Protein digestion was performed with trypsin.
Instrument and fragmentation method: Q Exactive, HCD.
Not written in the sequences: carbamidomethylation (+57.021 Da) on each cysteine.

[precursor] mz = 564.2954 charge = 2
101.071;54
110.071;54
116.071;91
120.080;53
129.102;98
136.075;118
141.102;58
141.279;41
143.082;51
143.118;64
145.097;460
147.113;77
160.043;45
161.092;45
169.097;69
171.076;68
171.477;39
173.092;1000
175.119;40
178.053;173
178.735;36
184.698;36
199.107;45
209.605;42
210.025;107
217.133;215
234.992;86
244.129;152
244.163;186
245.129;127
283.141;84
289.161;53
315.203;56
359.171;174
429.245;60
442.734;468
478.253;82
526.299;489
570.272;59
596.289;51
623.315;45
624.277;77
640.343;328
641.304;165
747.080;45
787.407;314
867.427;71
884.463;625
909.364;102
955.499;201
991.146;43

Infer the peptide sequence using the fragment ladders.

Precursor m/z = 564.2954, charge = 2+, neutral mass = 1126.576 Da.

From a start of water plus a proton (19.018), the y ions read from the C-terminal end:
y1 147.113: +128.095 = K
y2 244.163: +97.050 = P
y3 315.203: +71.040 = A
y4 429.245: +114.042 = N
y5 526.299: +97.054 = P
y6 640.343: +114.044 = N
y7 787.407: +147.064 = F
y8 884.463: +97.056 = P
y9 955.499: +71.036 = A
Intact peptide (MH+) less the final y ion: 172.08 = a gap (could be A + T, in either order)

b series, reading in from the N-terminus, initial value a proton (1.007):
b2 173.092: +172.085 = a gap (could be A + T, in either order)
b3 244.129: +71.037 = A

Together the steps give (172.085 Da)APFNPNAPK, with each open stretch written as its mass.

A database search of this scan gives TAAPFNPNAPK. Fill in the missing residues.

TA accounts for the 172.085 gap (calc. 172.085).
Its calculated mass is 1126.577 Da, and the precursor gives 1126.576.

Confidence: firm, 99%
Ion assignments:
173.092,b2
884.463,y8
526.299,y5
442.734,y8 2+
145.097,a2
640.343,y6
787.407,y7
217.133,PF-CO internal
955.499,y9
244.163,y2
359.171,PFN internal
641.304,PFNPNA internal
244.129,b3
245.129,PF internal
129.102,y1-H2O
283.141,PNA internal
478.253,y9 2+
147.113,y1
169.097,AP internal
429.245,y4
141.102,AP-CO internal
315.203,y3
120.080,immonium F
143.082,AA internal
623.315,y6-NH3